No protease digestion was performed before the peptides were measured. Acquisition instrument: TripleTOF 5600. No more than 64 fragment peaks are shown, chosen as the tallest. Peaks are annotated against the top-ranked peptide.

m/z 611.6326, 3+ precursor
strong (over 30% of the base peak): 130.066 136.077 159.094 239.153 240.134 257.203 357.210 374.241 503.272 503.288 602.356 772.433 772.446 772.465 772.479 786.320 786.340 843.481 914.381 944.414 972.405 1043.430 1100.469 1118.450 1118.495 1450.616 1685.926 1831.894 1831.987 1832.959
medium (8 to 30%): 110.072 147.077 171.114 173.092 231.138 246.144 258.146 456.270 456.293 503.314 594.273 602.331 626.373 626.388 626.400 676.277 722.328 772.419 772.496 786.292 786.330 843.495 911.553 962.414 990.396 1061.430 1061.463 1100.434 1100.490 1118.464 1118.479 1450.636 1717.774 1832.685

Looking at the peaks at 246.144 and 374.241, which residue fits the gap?
The residue matching the gap of 128.097 is lysine (K), residue mass 128.095.

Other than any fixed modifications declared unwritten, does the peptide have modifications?
Yes, the peptide is modified: oxidation on M3.

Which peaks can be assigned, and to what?
y_1 147.077
imm(W) 159.094
y_2 246.144
y_3-NH3 357.210
y_3 374.241
y_4 503.288
y_5 602.356
b_5 676.277
y_7 772.465
b_6-H2O 786.320
y_8 843.495
a_7 962.414
b_7-H2O 972.405
b_7 990.396
b_8-H2O 1043.430
b_8 1061.463
b_9-H2O 1100.469
b_9 1118.464

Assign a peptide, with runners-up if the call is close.
  EDM[+15.9949]QRQWAGLVEKVQ (high, 99%)